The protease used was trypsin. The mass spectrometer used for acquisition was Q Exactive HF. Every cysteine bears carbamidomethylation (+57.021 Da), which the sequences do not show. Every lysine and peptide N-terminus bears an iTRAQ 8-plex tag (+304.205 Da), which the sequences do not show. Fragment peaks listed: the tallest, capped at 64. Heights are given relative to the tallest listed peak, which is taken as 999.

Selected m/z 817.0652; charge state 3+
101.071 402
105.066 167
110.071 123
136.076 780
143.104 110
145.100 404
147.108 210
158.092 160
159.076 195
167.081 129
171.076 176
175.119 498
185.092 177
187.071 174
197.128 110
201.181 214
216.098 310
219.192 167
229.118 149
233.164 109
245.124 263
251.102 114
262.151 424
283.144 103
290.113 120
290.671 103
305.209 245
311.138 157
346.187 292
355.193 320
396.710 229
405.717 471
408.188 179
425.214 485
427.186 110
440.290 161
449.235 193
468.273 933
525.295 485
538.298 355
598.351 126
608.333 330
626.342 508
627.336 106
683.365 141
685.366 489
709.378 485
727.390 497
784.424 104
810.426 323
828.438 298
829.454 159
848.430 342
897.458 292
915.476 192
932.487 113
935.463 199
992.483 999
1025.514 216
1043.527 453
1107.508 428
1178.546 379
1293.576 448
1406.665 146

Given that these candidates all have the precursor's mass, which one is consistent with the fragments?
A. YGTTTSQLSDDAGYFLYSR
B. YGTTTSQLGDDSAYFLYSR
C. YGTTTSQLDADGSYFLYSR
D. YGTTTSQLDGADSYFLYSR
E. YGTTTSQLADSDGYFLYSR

YGTTTSQLDADGSYFLYSR, option C. Totals of matched b and y ions: 15 for A, 15 for B, 19 for C, 17 for D and 16 for E.

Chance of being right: 0.99
Peaks accounted for:
m/z 175.119: y1 +R
m/z 262.151: y2 +S
m/z 425.214: y3 +Y
m/z 538.298: y4 +L
m/z 685.366: y5 +F
m/z 848.430: y6 +Y
m/z 935.463: y7 +S
m/z 992.483: y8 +G
m/z 1107.508: y9 +D
m/z 1178.546: y10 +A
m/z 1293.576: y11 +D
m/z 1406.665: y12 +L
m/z 468.273: b1 +Y
m/z 525.295: b2 +G
m/z 626.342: b3 +T
m/z 727.390: b4 +T
m/z 828.438: b5 +T
m/z 915.476: b6 +S
m/z 1043.527: b7 +Q
m/z 158.092: y1-NH3
m/z 245.124: y2-NH3
m/z 408.188: y3-NH3
m/z 608.333: b3-H2O
m/z 709.378: b4-H2O
m/z 810.426: b5-H2O
m/z 897.458: b6-H2O
m/z 1025.514: b7-H2O
m/z 598.351: a3
m/z 159.076: internal GT
m/z 187.071: internal DA
m/z 216.098: internal SQ
m/z 229.118: internal LD
m/z 251.102: internal SY
m/z 283.144: internal YF-CO
m/z 311.138: internal YF
m/z 101.071: Imm-Q
m/z 136.076: Imm-Y